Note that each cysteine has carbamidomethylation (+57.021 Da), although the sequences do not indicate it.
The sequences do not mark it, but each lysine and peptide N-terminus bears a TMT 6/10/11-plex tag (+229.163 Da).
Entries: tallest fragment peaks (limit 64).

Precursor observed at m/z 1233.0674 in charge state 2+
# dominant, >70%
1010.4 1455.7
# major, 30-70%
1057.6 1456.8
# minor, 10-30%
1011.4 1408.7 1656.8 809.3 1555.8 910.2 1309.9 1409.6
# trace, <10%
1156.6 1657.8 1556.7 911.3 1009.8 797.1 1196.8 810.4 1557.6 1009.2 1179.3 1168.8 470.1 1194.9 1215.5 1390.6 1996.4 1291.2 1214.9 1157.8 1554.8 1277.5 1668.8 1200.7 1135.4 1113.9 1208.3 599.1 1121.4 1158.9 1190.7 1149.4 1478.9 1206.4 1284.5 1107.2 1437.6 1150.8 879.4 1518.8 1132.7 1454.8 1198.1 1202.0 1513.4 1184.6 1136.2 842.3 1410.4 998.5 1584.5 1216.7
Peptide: CDYENVPTTVFTPLEYGAC
Certainty: very high
Bond coverage: 8 of 18
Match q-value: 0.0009
Precursor neutral mass: 2464.120 Da
Fragment ions: b6 1010.4, y13 1455.7, y9 1057.6, y13 iso1 1456.8, b6 iso1 1011.4, b10 1408.7, b12 1656.8, y7 809.3, b11 1555.8, y8 910.2, b9 1309.9, b10 iso1 1409.6, y10 1156.6, b12 iso1 1657.8, b11 iso1 1556.7, b4 797.1, y7 iso1 810.4, y4 470.1, b10-18 1390.6, y10 iso1 1157.8, y14 1554.8, y15 1668.8

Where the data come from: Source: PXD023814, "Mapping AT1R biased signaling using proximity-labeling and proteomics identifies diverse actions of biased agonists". Origin (species): Homo sapiens. The study maps proteins near the angiotensin II type 1 receptor (AT1R) after stimulation with six ligands of different bias (full agonist, partial agonist, G protein-biased and beta-arrestin-biased agonists) at 90 s, 10 min and 60 min, using APEX peroxidase proximity labeling in receptor-overexpressing cells. Biotinylated proteins were enriched and quantified by multiplexed TMT proteomics, with four independent experiments per time point. Sample conditions: material: cells (streptavidin-enriched proximity-labeled proteins); genotype: doxycycline-inducible AT1R-APEX overexpression; extract: biotin-streptavidin enrichment; method: TMT multiplexed labeling, Orbitrap. Protease used: trypsin. The fragmentation method was CID. Fragment masses are of low resolution, good to about 0.5 m/z.